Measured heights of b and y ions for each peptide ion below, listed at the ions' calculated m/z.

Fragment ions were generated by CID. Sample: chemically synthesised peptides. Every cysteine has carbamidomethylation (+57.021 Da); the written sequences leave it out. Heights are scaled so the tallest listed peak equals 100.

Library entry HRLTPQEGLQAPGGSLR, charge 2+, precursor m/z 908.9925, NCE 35
288.203	2	y2
294.167	6	b2
375.235	2	y3
393.217	2	y8++
407.251	3	b3
432.257	4	y4
460.241	3	b8++
478.270	1	y10++
489.278	3	y5
508.299	11	b4
516.783	3	b9++
580.812	5	b10++
586.331	36	y6
605.352	3	b5
616.331	4	b11++
655.347	3	y13++
657.368	18	y7
693.368	5	b13++
721.879	8	b14++
733.410	13	b6
762.412	6	y15++
765.395	6	b15++
785.426	14	y8
840.463	13	y16++
862.453	87	b7
898.510	6	y9
919.474	4	b8
955.532	100	y10
1032.558	10	b9
1084.575	10	y11
1160.617	20	b10
1212.633	3	y12
1231.654	50	b11
1309.686	54	y13
1328.707	2	b12
1385.728	4	b13
1410.734	19	y14
1442.750	2	b14
1523.818	38	y15
1529.782	1	b15
1642.866	18	b16
1679.919	1	y16

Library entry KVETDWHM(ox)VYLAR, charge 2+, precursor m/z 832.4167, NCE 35
246.156	3	y2
357.213	7	b3
359.240	12	y3
380.187	1	b6++
453.237	4	y7++
458.261	5	b4
522.234	31	b8++
522.303	31	y4
546.276	8	y8++
573.288	54	b5
603.790	3	y9++
621.372	19	y5
653.300	3	b10++
654.314	11	y10++
709.842	34	b11++
718.835	54	y11++
745.361	7	b12++
759.367	32	b6
768.369	100	y12++
768.407	100	y6
896.426	20	b7
905.466	38	y7
1043.462	7	b8
1091.546	67	y8
1142.530	15	b9
1206.572	16	y9
1305.593	7	b10
1307.620	29	y10
1418.677	7	b11
1436.663	8	y11
1489.714	14	b12
1535.731	5	y12

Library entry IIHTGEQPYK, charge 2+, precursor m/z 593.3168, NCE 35
227.175	2	b2
310.176	1	y2
326.177	1	b6++
361.179	1	y6++
364.234	12	b3
390.206	1	b7++
407.229	9	y3
438.732	1	b8++
465.282	5	b4
480.233	100	y8++
520.264	2	b9++
522.303	1	b5
535.287	4	y4
536.775	7	y9++
651.346	4	b6
664.330	2	y5
721.352	15	y6
779.405	6	b7
822.399	23	y7
876.457	1	b8
959.458	14	y8
1039.521	4	b9
1072.542	1	y9

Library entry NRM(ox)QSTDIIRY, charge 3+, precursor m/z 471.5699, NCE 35
136.079	2	b2++
182.081	18	y1
209.597	1	b3++
226.137	1	y3++
271.151	4	b2
273.626	14	b4++
282.679	13	y4++
317.142	35	b5++
338.182	16	y2
340.192	8	y5++
367.666	34	b6++
390.716	23	y6++
418.187	7	b3
425.180	83	b7++
434.232	6	y7++
451.266	100	y3
481.722	40	b8++
498.261	2	y8++
538.264	11	b9++
546.245	17	b4
564.350	44	y4
571.779	5	y9++
616.314	35	b10++
633.277	14	b5
649.830	3	y10++
679.377	77	y5
734.325	7	b6
780.425	25	y6
849.352	10	b7
867.457	4	y7
962.436	1	b8
995.516	1	y8

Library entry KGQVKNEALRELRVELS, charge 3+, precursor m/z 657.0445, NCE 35
186.124	1	b2
207.129	1	b4++
219.134	1	y2
271.176	1	b5++
302.177	1	y5++
314.182	1	b3
328.198	1	b6++
348.177	1	y3
413.251	2	b4
423.240	1	y7++
428.238	1	b8++
447.245	1	y4
501.291	1	y8++
541.346	6	b5
562.830	3	b10++
593.351	32	y10++
603.346	3	y5
627.352	6	b11++
657.872	1	y11++
683.894	1	b12++
714.894	22	y12++
716.430	12	y6
761.944	1	b13++
778.941	46	y13++
784.431	7	b7
811.478	3	b14++
828.476	43	y14++
845.473	4	y7
855.468	1	b8
876.000	2	b15++
892.505	22	y15++
921.016	100	y16++
932.542	2	b16++
968.552	1	b9
1001.574	1	y8
1114.658	1	y9
1124.653	1	b10
1185.695	1	y10
1253.696	1	b11
1314.738	1	y11
1428.781	1	y12
1522.881	1	b13

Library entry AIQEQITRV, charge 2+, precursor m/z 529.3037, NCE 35
185.128	3	b2
274.187	9	y2
313.187	5	b3
373.214	1	y6++
375.235	9	y3
437.243	18	y7++
442.230	4	b4
470.764	100	b8++
488.319	5	y4
493.785	1	y8++
570.288	3	b5
616.378	3	y5
683.372	7	b6
745.420	8	y6
784.420	8	b7
873.479	6	y7
940.521	4	b8

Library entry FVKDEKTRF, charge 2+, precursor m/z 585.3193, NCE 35
247.144	5	b2
276.169	1	y4++
310.158	1	b5++
322.187	4	y2
340.690	1	y5++
374.205	1	b6++
375.239	2	b3
398.203	3	y6++
423.235	10	y3
462.251	100	y7++
490.266	15	b4
502.780	33	b8++
511.785	48	y8++
551.330	17	y4
619.309	8	b5
680.373	31	y5
747.404	3	b6
795.400	58	y6
848.451	1	b7
923.495	30	y7
1004.552	1	b8
1022.563	1	y8

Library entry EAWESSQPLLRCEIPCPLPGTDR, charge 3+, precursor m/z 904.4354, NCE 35
290.146	2	y2
378.206	2	y7++
387.166	2	b3
391.194	1	y3
448.215	2	y4
458.221	2	y8++
506.748	27	y9++
516.209	5	b4
545.268	18	y5
563.290	7	y10++
603.241	3	b5
649.330	1	b11++
658.352	4	y6
690.273	6	b6
729.346	6	b12++
755.405	38	y7
785.877	18	y13++
793.867	27	b13++
818.332	9	b7
842.419	25	y14++
850.409	78	b14++
898.935	1	b15++
898.961	1	y15++
915.384	4	b8
915.435	4	y8
947.487	38	y16++
978.951	4	b16++
1011.517	11	y17++
1012.488	100	y9
1027.477	5	b17++
1028.468	6	b9
1055.033	12	y18++
1084.019	17	b18++
1098.549	17	y19++
1125.572	5	y10
1132.546	5	b19++
1141.552	8	b10
1163.070	3	y20++
1211.580	4	b21++
1254.615	1	y11
1256.110	2	y21++
1291.628	3	y22++
1297.654	5	b11
1414.645	4	y12
1457.684	1	b12
1570.746	1	y13
1586.727	1	b13
1699.811	20	b14

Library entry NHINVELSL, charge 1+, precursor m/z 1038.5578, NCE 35
332.218	1	y3
365.193	15	b3
461.261	1	y4
479.236	13	b4
560.329	2	y5
578.305	36	b5
674.372	3	y6
707.347	54	b6
787.456	4	y7
820.431	100	b7
907.463	70	b8
924.515	7	y8

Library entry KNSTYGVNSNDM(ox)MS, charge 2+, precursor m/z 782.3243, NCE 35
237.090	1	y2
243.145	1	b2
330.177	1	b3
384.126	3	y3
431.225	4	b4
476.230	1	b9++
499.153	4	y4
533.252	1	b10++
590.765	2	b11++
594.288	20	b5
613.196	5	y5
651.310	7	b6
664.283	9	b12++
700.228	16	y6
729.803	37	b13++
750.378	100	b7
814.271	50	y7
864.421	19	b8
913.339	3	y8
951.453	6	b9
970.360	23	y9
1065.496	6	b10
1133.424	10	y10
1180.523	7	b11
1234.471	3	y11
1321.504	2	y12
1327.558	5	b12
1435.546	1	y13

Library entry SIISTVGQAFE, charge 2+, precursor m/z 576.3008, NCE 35
201.123	7	b2
295.129	20	y2
314.207	19	b3
366.166	18	y3
401.239	10	b4
494.225	5	y4
502.287	25	b5
551.246	100	y5
601.356	55	b6
650.314	41	y6
658.377	3	b7
751.362	24	y7
786.436	17	b8
838.394	36	y8
857.473	18	b9
951.478	3	y9
1004.541	27	b10
1064.562	1	y10

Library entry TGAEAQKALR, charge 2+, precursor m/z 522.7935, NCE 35
159.076	16	b2
175.119	39	y1
230.114	21	b3
288.203	30	y2
308.200	1	y5++
343.677	20	b7++
343.719	20	y6++
359.156	76	b4
359.240	76	y3
408.240	43	y7++
430.193	12	b5
435.738	10	b9++
443.759	89	y8++
472.270	74	y9++
487.335	62	y4
558.252	11	b6
615.394	65	y5
686.347	100	b7
686.431	100	y6
757.384	10	b8
815.473	27	y7
870.468	20	b9
886.510	7	y8
943.532	3	y9

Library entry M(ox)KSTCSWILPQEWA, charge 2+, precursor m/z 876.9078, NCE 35
276.134	1	y2
276.138	1	b2
363.170	1	b3
405.177	2	y3
449.183	1	b7++
464.217	2	b4
533.235	2	y4
562.267	1	b9++
624.248	3	b5
630.288	81	y5
711.280	5	b6
739.344	10	b12++
743.372	46	y6
803.390	12	y13++
832.384	21	b13++
856.456	4	y7
897.359	5	b7
1010.443	42	b8
1042.536	3	y8
1123.527	100	b9
1129.568	3	y9
1220.580	5	b10
1289.598	1	y10
1348.639	4	b11
1390.646	1	y11
1477.678	10	y12
1477.681	10	b12
1605.773	1	y13